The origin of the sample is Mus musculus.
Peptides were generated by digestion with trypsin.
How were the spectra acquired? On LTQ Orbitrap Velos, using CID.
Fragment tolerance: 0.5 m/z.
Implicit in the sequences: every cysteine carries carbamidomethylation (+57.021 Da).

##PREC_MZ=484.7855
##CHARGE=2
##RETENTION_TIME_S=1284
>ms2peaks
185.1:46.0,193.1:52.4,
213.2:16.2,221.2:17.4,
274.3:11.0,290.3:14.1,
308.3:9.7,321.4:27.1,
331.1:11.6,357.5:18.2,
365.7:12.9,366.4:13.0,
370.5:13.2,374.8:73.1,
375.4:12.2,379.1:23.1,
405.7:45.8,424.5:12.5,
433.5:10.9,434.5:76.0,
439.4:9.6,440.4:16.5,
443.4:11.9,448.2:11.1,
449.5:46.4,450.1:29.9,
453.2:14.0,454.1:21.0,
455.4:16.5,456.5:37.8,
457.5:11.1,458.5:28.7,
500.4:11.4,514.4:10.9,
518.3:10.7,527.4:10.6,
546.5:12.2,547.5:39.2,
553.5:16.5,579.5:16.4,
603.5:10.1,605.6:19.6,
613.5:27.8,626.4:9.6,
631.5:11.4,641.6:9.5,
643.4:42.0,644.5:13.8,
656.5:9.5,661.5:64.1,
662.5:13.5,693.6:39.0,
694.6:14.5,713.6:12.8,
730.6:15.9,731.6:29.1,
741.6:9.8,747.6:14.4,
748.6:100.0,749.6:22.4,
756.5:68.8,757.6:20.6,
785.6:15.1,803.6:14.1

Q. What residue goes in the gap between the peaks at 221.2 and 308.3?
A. Delta = 87.1; match: serine (S) (residue mass 87.0).

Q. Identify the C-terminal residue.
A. R (arginine).

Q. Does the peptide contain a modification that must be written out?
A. Yes; a heavy SILAC label on K7 and a heavy SILAC label on R8.

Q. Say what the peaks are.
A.
185.1 → y1
321.4 → y2
434.5 → y3
547.5 → y4
274.3 → y4 2+
661.5 → y5
748.6 → y6
374.8 → y6 2+
456.5 → y7 2+
221.2 → b2
308.3 → b3
730.6 → y6-H2O
731.6 → y6-NH3
290.3 → b3-H2O
518.3 → b5-NH3
193.1 → a2
662.5 → y5 M+1
749.6 → y6 M+1

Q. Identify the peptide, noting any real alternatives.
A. GYSNLLK[+8.0142]R[+10.0083]
Certainty: very high

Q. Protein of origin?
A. Probable ATP-dependent RNA helicase DDX5 (Ddx5, Q61656), residues 517 to 524.

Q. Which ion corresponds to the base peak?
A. What appears at m/z 748.6 is y6, namely the last 6 residues (SNLLKR), charge 1+.

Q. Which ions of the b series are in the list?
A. b2 and b3.